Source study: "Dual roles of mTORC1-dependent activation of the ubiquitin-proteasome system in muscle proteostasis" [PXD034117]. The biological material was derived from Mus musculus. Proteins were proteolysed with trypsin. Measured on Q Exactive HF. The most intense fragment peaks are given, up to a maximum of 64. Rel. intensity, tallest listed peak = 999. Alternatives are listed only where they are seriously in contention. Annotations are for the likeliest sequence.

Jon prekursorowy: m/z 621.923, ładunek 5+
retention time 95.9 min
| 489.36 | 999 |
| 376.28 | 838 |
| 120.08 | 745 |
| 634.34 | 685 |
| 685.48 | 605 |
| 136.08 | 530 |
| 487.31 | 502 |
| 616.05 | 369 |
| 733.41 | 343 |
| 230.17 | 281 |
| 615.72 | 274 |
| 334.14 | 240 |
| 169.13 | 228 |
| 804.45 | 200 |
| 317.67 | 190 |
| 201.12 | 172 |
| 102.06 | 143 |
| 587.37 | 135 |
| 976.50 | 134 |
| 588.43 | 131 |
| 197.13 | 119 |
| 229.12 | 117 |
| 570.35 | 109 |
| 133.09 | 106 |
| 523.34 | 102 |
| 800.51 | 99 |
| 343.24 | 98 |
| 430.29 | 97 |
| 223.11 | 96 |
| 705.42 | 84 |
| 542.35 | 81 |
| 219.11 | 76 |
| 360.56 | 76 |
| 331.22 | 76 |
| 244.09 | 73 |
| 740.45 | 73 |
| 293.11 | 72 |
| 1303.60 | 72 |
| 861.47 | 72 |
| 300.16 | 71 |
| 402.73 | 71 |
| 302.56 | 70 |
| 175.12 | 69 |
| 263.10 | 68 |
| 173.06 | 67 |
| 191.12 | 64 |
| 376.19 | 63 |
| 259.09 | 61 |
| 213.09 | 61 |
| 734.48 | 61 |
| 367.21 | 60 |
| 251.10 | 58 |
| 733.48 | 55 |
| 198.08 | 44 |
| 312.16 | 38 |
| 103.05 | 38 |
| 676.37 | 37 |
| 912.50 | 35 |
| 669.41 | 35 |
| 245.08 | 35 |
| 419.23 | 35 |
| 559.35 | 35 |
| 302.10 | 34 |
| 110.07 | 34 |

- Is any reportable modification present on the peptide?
  Yes, the following: a TMT 6/10/11-plex tag on the N-terminus, oxidation on M4 and a TMT 6/10/11-plex tag on K24.

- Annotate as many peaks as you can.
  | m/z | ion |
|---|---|
| 102.06 | imm(E) |
| 120.08 | imm(F) |
| 136.08 | imm(Y) |
| 169.13 | internal-PV-CO |
| 173.06 | internal-GD |
| 191.12 | internal-FA-CO |
| 197.13 | internal-PV |
| 201.12 | internal-EV-CO |
| 213.09 | internal-DP |
| 219.11 | internal-FA |
| 223.11 | internal-SY-CO |
| 229.12 | internal-EV |
| 230.17 | whole tag |
| 244.09 | internal-AGD |
| 245.08 | internal-DE |
| 251.10 | internal-SY |
| 259.09 | internal-EE |
| 263.10 | internal-FD |
| 293.11 | internal-YE |
| 300.16 | internal-ADL |
| 302.10 | internal-GDE |
| 312.16 | internal-DPV |
| 331.22 | b(1) |
| 334.14 | internal-FAD |
| 343.24 | y(4)++ |
| 376.19 | internal-EVF |
| 376.28 | y(1) |
| 430.29 | b(2) |
| 487.31 | b(3) |
| 489.36 | y(2) |
| 570.35 | b(4)-CH4SO |
| 588.43 | y(3) |
| 634.34 | b(4) |
| 669.41 | b(5)-CH4SO |
| 685.48 | y(4) |
| 705.42 | a(5) |
| 733.41 | b(5) |
| 740.45 | b(6)-CH4SO |
| 800.51 | y(5) |
| 804.45 | b(6) |
| 861.47 | b(7) |
| 912.50 | b(8)-CH4SO |
| 976.50 | b(8) |
| 1303.60 | b(11)-H2O |

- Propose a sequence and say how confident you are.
  (tmt)-TVGM(ox)VAGDEESYEVFADLFDPVIK(tmt)
Assignment confidence: near certain

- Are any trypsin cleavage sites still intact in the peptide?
  None present.

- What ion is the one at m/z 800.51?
  Assignment for m/z 800.51: y(5), i.e. the last 5 residues (DPVIK), charge 1+.

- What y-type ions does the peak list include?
  y1, y2, y3, y4 and y5.